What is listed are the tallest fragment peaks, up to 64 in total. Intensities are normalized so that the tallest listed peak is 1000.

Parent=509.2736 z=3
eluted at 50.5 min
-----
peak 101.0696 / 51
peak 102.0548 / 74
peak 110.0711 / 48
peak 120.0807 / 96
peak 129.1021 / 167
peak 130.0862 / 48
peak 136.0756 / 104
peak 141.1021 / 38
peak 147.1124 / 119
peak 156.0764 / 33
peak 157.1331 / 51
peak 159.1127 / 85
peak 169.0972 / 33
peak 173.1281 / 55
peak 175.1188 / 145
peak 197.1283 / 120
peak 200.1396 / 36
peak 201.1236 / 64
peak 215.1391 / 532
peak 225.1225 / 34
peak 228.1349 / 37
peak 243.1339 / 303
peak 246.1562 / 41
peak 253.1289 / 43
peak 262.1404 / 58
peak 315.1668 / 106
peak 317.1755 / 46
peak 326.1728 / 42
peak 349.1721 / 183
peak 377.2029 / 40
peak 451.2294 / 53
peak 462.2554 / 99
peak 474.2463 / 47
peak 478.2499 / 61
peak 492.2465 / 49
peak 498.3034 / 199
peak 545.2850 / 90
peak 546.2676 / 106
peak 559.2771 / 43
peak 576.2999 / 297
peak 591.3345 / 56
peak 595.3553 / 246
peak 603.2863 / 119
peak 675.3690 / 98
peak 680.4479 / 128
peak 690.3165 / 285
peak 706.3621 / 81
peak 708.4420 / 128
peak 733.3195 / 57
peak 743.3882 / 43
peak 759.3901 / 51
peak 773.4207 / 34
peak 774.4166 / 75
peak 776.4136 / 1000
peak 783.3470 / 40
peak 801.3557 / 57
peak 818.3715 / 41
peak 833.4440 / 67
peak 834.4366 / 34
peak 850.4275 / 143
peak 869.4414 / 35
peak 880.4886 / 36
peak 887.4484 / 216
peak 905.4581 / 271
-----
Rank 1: VRLEPLQSGGGQER
Chance of being right: 0.99
Chemical formula: C63H108N22O22
Explained intensity: 23%
Precursor neutral mass: 1524.799 Da
Residues the ladder does not order: V1-E4, G10-E13
Marked peaks: 101.0696 imm(Q), 102.0548 imm(E), 120.0807 b2-NH3++, 175.1188 y1, 498.3034 b4, 546.2676 y5, 595.3553 b5, 603.2863 y6, 680.4479 a6, 690.3165 y7, 708.4420 b6, 801.3557 y8-NH3, 818.3715 y8
Probably co-isolated: LETVNLSDK (2+, m/z 509.77): 147.1124 y1, 243.1339 b2, 262.1404 y2, 349.1721 y3, 462.2554 y4, 576.2999 y5, 675.3690 y6, 776.4136 y7, 905.4581 y8

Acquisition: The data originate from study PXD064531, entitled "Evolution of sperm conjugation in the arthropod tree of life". The sample: organism: Cuerna striata; material: spermatostyles (pooled from several males); extract: SDS-PAGE gel slice, in-gel tryptic digest; fraction: gel slice 3. The enzyme used for digestion was trypsin. What were the spectra measured on? Orbitrap Fusion Lumos.